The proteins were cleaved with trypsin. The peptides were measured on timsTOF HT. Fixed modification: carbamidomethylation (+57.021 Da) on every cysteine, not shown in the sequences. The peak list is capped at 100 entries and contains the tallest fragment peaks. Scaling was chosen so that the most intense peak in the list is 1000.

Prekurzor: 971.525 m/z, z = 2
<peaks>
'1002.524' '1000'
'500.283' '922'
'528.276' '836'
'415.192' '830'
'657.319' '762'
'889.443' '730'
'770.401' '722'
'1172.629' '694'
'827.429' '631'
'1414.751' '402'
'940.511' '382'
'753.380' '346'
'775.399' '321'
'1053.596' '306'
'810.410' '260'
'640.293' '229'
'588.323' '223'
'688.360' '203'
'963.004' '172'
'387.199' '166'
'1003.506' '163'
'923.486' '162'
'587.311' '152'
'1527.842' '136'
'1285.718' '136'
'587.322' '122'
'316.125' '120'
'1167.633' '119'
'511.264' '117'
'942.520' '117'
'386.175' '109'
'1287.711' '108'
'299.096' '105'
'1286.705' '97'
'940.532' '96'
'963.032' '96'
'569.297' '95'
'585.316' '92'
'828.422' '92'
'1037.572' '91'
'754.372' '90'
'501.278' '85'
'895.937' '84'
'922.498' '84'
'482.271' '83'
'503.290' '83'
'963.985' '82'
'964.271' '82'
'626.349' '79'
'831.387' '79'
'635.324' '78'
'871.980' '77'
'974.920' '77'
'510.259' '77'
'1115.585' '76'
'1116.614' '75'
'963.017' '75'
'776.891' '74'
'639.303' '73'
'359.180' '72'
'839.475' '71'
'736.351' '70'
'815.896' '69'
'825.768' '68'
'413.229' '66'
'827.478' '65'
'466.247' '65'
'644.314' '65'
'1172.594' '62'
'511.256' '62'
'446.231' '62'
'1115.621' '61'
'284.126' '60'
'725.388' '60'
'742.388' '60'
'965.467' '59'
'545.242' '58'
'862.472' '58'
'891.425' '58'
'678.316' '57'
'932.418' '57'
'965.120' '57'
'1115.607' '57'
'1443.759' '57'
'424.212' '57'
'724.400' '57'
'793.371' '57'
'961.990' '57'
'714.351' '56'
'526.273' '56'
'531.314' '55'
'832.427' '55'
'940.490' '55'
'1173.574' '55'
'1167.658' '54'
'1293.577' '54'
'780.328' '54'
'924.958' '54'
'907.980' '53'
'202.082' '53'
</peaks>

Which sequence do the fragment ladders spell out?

From precursor m/z 971.525 and charge 2+, the neutral mass comes to 1941.035 Da.

The y ions, taken from the C-terminus, build up from water plus a proton (19.018):
y? 500.283: +481.265 = residues left unassigned
y? 587.311: +87.028 = S
y? 688.360: +101.049 = T
y? 775.399: +87.039 = S
y? 889.443: +114.044 = N
y? 1002.524: +113.081 = L/I
y? 1115.607: +113.083 = L/I
y? 1172.629: +57.022 = G
y? 1285.718: +113.089 = L/I
y? 1414.751: +129.033 = E
y? 1527.842: +113.091 = L/I
Step from the last y ion to MH+: 414.20 = residues left unassigned

The b-ion series, read from the N-terminus, with a start of 1.007 (one proton):
b2 202.082: +201.075 = tentatively N + S, order unknown
b3 316.125: +114.043 = N
b4 415.192: +99.067 = V
b5 528.276: +113.084 = L/I
b6 657.319: +129.043 = E
b7 770.401: +113.082 = L/I
b8 827.429: +57.028 = G
b9 940.511: +113.082 = L/I
b10 1053.596: +113.085 = L/I
b11 1167.633: +114.037 = N

These singly charged ions give only part of the sequence: [201.075 Da]NVLELGLLNSTS[481.265 Da]. L is written for L/I.

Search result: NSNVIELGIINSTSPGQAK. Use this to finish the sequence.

201.075 = NS (calculated 201.075)
481.265 = PGQAK (calculated 481.265)
Calculated mass 1941.017 Da; observed 1941.035 Da.

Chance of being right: 0.99
Matched peaks:
y5: 500.283
y6 +S: 587.311
y7 +T: 688.360
y8 +S: 775.399
y9 +N: 889.443
y10 +I: 1002.524
y11 +I: 1115.607
y12 +G: 1172.629
y13 +L: 1285.718
y14 +E: 1414.751
y15 +I: 1527.842
b2 +NS: 202.082
b3 +N: 316.125
b4 +V: 415.192
b5 +I: 528.276
b6 +E: 657.319
b7 +L: 770.401
b8 +G: 827.429
b9 +I: 940.511
b10 +I: 1053.596
b11 +N: 1167.633
y6-H2O: 569.297
y17-NH3^2: 862.472
b3-NH3: 299.096
b5-H2O: 510.259
b5-NH3: 511.256
b6-H2O: 639.303
b6-NH3: 640.293
b7-NH3: 753.380
b8-NH3: 810.410
b9-H2O: 922.498
b9-NH3: 923.486
a4: 387.199
prec-NH3^2: 963.004
y11+i: 1116.614